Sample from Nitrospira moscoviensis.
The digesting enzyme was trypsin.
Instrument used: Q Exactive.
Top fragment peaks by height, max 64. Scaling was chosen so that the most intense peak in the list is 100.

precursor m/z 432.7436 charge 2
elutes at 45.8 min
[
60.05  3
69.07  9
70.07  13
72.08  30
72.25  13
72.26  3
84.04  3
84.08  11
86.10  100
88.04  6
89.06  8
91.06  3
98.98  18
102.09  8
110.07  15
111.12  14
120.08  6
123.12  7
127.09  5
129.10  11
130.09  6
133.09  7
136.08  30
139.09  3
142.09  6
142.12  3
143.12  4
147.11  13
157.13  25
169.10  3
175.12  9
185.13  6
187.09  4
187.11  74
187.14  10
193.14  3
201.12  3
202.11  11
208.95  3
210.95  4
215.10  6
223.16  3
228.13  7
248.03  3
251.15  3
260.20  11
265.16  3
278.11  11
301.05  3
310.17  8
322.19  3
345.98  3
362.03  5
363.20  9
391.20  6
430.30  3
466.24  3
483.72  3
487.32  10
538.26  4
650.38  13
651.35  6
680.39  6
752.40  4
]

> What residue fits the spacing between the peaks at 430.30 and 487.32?
The difference is 57.02, which corresponds to glycine (G), residue mass 57.02.

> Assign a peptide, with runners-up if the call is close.
DVYGGILK
Posterior probability: 99%

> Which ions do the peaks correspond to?
147.11 = y1, 260.20 = y2, 430.30 = y4, 487.32 = y5, 650.38 = y6, 215.10 = b2, 129.10 = y1-H2O, 130.09 = y1-NH3, 88.04 = a1, 187.11 = a2, 228.13 = int. GGI, 278.11 = int. YGG, 391.20 = int. YGGI, 72.08 = immonium V, 84.08 = immonium K-NH3, 86.10 = immonium L/I, 136.08 = immonium Y